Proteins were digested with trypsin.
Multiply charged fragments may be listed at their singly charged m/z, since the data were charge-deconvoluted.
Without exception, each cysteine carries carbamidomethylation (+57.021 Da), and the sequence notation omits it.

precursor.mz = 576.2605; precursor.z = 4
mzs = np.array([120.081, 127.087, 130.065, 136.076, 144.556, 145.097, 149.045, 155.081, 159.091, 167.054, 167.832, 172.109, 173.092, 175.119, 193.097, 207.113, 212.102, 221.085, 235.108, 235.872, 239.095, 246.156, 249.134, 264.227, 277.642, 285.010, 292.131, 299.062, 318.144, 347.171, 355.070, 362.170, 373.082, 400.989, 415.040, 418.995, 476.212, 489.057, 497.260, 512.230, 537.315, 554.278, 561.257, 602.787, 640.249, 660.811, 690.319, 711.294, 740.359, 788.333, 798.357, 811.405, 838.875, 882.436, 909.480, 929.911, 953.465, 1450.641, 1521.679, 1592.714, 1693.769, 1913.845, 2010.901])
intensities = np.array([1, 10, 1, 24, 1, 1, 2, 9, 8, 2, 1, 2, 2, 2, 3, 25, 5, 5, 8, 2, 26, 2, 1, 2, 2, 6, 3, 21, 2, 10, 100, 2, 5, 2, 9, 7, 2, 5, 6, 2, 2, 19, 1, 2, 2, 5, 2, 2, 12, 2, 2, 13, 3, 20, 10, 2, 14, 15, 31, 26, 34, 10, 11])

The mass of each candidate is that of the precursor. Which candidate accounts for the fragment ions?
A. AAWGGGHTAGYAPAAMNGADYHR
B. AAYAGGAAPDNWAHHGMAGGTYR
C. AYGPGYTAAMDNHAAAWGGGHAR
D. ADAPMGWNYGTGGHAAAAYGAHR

Option: C; peptide: AYGPGYTAAMDNHAAAWGGGHAR.

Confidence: 0.99
Matched peaks: internal-GP-CO = 127.09 | immonium Y = 136.08 | internal-TA-CO = 145.10 | internal-GP = 155.08 | immonium W = 159.09 | internal-TA = 173.09 | y1 = 175.12 | a2 = 207.11 | internal-GPG = 212.10 | b2 = 235.11 | y2 = 246.16 | y5 2+ = 249.13 | y6 2+ = 277.64 | b3 = 292.13 | internal-YGP = 318.14 | y7-NH3 2+ = 362.17 | y5 = 497.26 | y6 = 554.28 | y12 2+ = 602.79 | y7 = 740.36 | y8 = 811.41 | y17-NH3 2+ = 838.88 | y9 = 882.44 | y10 = 953.47 | y14 = 1450.64 | y15 = 1521.68 | y16 = 1592.71 | y17 = 1693.77 | y19 = 1913.85 | y20 = 2010.90